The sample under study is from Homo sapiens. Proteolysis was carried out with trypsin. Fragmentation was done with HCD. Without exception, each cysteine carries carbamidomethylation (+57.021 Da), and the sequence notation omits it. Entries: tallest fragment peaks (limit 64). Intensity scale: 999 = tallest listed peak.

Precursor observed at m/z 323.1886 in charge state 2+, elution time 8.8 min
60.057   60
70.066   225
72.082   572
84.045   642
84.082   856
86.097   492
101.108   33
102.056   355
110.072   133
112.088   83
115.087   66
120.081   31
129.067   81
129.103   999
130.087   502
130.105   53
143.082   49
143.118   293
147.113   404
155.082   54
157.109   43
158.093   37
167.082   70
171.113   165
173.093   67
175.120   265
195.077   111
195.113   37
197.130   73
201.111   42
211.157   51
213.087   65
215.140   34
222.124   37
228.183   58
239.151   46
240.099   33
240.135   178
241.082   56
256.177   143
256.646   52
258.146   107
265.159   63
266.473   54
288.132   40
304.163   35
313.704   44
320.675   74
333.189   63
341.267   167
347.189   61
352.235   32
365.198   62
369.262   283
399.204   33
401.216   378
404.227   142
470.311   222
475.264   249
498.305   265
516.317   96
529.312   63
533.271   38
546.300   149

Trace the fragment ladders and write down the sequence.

With a charge of 2+, the precursor at m/z 323.1886 amounts to 644.363 Da as a neutral molecule.

y series, C-terminal end first, starting from the mass of water plus a proton (19.018):
y1 175.120: +156.102 = R
y3 333.189: +158.069 = tentatively A + S, or G + T, order unknown
y4 404.227: +71.038 = A
y5 475.264: +71.037 = A
y6 546.300: +71.036 = A
Remaining mass between the last y ion and MH+: 99.07 = V

Sequence with mass gaps: VAAA[gap 158.069]R.

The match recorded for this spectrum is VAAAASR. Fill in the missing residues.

AS accounts for the 158.069 gap (calc. 158.069).
Whole peptide: calculated 644.361 Da, measured 644.363.

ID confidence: 99%
Fragment matches:
| m/z | ion |
|---|---|
| 72.082 | imm(V) |
| 112.088 | imm(R-NH3) |
| 143.118 | a2 |
| 157.109 | y1-H2O |
| 158.093 | y1-NH3 |
| 171.113 | b2 |
| 175.120 | y1 |
| 333.189 | y3 |
| 404.227 | y4 |
| 475.264 | y5 |
| 546.300 | y6 |